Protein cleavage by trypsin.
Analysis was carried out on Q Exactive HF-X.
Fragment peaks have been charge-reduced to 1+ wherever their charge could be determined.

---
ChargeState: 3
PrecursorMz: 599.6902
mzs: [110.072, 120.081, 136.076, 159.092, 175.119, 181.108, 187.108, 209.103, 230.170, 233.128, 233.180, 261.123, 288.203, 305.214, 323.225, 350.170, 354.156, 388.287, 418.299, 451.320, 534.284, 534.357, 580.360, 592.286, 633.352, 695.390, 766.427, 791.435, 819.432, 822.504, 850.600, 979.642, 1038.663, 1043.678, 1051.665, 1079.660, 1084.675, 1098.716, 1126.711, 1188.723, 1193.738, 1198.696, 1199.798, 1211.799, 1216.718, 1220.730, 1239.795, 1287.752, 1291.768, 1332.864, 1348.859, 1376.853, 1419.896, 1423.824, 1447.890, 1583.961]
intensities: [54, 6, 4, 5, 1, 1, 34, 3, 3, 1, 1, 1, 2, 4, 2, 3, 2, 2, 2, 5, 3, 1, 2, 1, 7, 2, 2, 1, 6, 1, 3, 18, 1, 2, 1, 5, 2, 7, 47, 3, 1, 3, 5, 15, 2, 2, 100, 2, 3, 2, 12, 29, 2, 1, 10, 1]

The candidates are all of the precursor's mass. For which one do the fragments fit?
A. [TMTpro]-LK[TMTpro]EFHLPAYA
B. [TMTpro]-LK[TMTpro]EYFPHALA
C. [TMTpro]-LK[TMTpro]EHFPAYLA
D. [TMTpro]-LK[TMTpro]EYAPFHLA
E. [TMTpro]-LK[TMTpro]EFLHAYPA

Answer: E ([TMTpro]-LK[TMTpro]EFLHAYPA). b and y ions matched: 6 for A, 3 for B, 4 for C, 3 for D and 9 for E.

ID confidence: confident, 99%
Identified fragments: 1239.795 (b5), 110.072 (imm H), 1126.711 (b4), 187.108 (y2), 1376.853 (b6), 979.642 (b3), 1211.799 (a5), 1348.859 (a6), 1447.890 (b7), 1098.716 (a4), 120.081 (imm F), 136.076 (imm Y), 305.214 (tag ion), 350.170 (y3), 209.103 (internal-HA), 850.600 (b2), 418.299 (b1), 1419.896 (a7), 233.128 (internal-YP-CO), 261.123 (internal-YP), 181.108 (internal-HA-CO), 822.504 (internal-K[TMTpro]EFL)